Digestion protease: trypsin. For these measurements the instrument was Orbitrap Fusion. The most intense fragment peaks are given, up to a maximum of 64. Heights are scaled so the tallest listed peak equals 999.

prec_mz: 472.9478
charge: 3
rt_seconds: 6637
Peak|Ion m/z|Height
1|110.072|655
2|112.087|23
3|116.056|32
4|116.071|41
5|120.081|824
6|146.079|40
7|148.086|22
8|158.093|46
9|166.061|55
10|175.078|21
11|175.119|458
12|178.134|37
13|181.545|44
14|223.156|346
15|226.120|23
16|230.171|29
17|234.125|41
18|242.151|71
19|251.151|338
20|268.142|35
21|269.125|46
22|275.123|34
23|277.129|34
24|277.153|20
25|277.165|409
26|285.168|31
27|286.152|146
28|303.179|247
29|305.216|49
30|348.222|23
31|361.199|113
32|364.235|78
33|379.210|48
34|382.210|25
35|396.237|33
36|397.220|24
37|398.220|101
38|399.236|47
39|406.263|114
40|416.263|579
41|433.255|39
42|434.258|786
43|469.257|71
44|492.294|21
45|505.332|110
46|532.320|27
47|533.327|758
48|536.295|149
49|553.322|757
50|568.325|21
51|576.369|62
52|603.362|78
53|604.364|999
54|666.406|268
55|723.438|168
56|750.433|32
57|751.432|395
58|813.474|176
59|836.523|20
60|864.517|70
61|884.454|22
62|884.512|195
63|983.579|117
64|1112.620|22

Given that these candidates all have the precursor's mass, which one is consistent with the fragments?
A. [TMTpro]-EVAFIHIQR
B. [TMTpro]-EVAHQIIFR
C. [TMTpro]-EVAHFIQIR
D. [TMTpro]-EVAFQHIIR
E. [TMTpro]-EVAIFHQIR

A. Looking at matched b and y ions, we get 15 for A, 8 for B, 9 for C, 10 for D and 12 for E.

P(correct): 0.99
What each peak is: 604.364 [b3], 120.081 [immonium F], 434.258 [b1], 533.327 [b2], 553.322 [y4], 110.072 [immonium H], 416.263 [y3], 175.119 [y1], 277.165 [y4(2+)], 751.432 [b4], 223.156 [internal IH-CO], 251.151 [internal IH], 666.406 [y5], 303.179 [y2], 884.512 [y7], 813.474 [y6], 723.438 [a4], 536.295 [y4-NH3], 286.152 [y2-NH3], 983.579 [y8], 406.263 [a1], 505.332 [a2], 398.220 [internal FIH], 364.235 [internal IHI], 242.151 [internal IQ], 469.257 [internal AFIH], 864.517 [b5], 576.369 [a3], 305.216 [whole tag], 379.210 [internal HIQ], 399.236 [y3-NH3], 158.093 [y1-NH3], 285.168 [y2-H2O], 112.087 [immonium R-NH3], 492.294 [y8(2+)], 836.523 [a5]